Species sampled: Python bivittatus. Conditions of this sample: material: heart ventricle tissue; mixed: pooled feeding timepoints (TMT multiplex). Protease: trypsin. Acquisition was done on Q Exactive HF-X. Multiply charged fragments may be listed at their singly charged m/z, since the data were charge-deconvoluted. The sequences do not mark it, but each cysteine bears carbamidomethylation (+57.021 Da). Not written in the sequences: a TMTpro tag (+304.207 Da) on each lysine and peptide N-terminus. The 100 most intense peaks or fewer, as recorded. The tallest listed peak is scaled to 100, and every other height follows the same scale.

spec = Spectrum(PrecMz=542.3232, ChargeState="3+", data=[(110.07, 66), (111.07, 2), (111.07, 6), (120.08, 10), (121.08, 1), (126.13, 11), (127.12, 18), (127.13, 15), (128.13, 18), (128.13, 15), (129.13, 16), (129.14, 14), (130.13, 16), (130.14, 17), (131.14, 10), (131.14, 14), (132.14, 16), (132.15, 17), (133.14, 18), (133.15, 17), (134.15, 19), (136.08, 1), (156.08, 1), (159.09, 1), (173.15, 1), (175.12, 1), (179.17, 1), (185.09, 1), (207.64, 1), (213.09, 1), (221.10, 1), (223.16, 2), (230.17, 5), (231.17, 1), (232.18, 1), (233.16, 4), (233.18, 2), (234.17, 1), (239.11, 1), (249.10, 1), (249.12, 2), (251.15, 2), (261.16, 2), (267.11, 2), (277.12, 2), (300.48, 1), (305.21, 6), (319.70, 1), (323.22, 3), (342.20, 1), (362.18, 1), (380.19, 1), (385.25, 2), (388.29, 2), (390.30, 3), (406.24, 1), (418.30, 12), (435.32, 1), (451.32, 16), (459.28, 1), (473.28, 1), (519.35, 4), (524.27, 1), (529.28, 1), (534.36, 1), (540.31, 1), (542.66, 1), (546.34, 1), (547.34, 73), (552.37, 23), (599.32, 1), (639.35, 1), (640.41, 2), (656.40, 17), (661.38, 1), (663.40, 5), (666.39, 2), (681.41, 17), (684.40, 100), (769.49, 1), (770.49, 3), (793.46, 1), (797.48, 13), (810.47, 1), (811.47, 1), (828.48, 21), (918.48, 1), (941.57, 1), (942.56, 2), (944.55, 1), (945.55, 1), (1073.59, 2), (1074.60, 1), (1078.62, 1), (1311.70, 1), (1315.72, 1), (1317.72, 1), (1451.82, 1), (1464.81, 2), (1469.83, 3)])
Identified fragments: 684.40 = b3 | 547.34 = b2 | 110.07 = H immonium | 552.37 = y2 | 828.48 = y4 | 134.15 = reporter ion | 128.13 = reporter ion | 133.14 = reporter ion | 127.12 = reporter ion | 133.15 = reporter ion | 681.41 = y3 | 132.15 = reporter ion | 656.40 = a3 | 130.14 = reporter ion | 451.32 = y1 | 130.13 = reporter ion | 129.13 = reporter ion | 132.14 = reporter ion | 128.13 = reporter ion | 127.13 = reporter ion | 131.14 = reporter ion | 129.14 = reporter ion | 797.48 = b4 | 418.30 = b1 | 126.13 = reporter ion | 131.14 = reporter ion | 120.08 = F immonium | 305.21 = intact tag | 111.07 = H immonium isotope | 663.40 = y3-H2O | 519.35 = a2 | 233.16 = internal-LF-CO | 390.30 = a1 | 249.12 = internal-FE-CO | 267.11 = internal-EH | 251.15 = internal-HL | 261.16 = internal-LF | 666.39 = b3-H2O | 277.12 = internal-FE | 1073.59 = b6 | 223.16 = internal-HL-CO | 534.36 = y2-H2O | 769.49 = a4 | 941.57 = y5 | 121.08 = F immonium isotope | 249.10 = internal-EH-H2O | 810.47 = y4-H2O | 380.19 = internal-EHL | 1074.60 = b6 isotope | 234.17 = internal-LF-CO isotope | 362.18 = internal-EHL-H2O | 239.11 = internal-EH-CO | 1078.62 = y6 | 944.55 = b5
Peptide call: LEHLFETK
Probability correct: 99%
Bond coverage: 7 of 7; Protein match: FH1/FH2 domain-containing protein 3 isoform X1 (FHOD3, A0A9F5ITR7); Location: 256-263; Taxon: Python bivittatus; Residues the ladder does not order: none